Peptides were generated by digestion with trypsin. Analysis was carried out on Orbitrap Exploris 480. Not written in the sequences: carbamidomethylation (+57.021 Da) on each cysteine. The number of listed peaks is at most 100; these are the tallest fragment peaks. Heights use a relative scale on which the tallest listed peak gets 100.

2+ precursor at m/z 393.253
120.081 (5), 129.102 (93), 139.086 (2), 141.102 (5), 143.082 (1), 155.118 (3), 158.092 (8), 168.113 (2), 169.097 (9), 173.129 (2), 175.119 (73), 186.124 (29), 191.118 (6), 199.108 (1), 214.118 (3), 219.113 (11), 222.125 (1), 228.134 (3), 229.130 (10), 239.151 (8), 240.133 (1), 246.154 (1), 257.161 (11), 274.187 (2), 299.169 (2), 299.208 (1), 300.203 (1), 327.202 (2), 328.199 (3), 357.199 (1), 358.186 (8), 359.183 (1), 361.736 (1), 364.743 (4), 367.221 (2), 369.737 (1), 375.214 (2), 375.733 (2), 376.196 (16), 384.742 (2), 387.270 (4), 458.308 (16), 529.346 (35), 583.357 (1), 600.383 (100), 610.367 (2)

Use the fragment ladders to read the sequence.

With a charge of 2+, the precursor at m/z 393.253 amounts to 784.491 Da as a neutral molecule.

y ladder, starting at 19.018 for water plus a proton, read from the C-terminus:
y1 175.119: +156.101 = R
y2 274.187: +99.068 = V
y3 387.270: +113.083 = L/I
y4 458.308: +71.038 = A
y5 529.346: +71.038 = A
y6 600.383: +71.037 = A
From: last y ion; to: whole peptide (MH+); difference: 185.12 = possibly G + K

For the b series, read from the N-terminus and start from a proton (1.007):
b2 186.124: +185.117 = possibly G + K
b3 257.161: +71.037 = A
b4 328.199: +71.038 = A

Sequence with mass gaps: [185.117]AAALVR. L is written for L/I.

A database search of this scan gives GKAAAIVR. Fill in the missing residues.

- GK: calculated 185.116, observed 185.117
The peptide's calculated mass is 784.492 Da.

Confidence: 0.99
Interpreted peaks:
600.383 → y6
175.119 → y1
529.346 → y5
186.124 → b2
458.308 → y4
257.161 → b3
169.097 → b2-NH3
158.092 → y1-NH3
239.151 → b3-H2O
191.118 → b5-H2O++
387.270 → y3
364.743 → y7++
328.199 → b4
214.118 → internal AAA
327.202 → internal AAAI
168.113 → b2-H2O
274.187 → y2
384.742 → parent-NH3++
240.133 → b3-NH3
143.082 → internal AA
583.357 → y6-NH3
300.203 → a4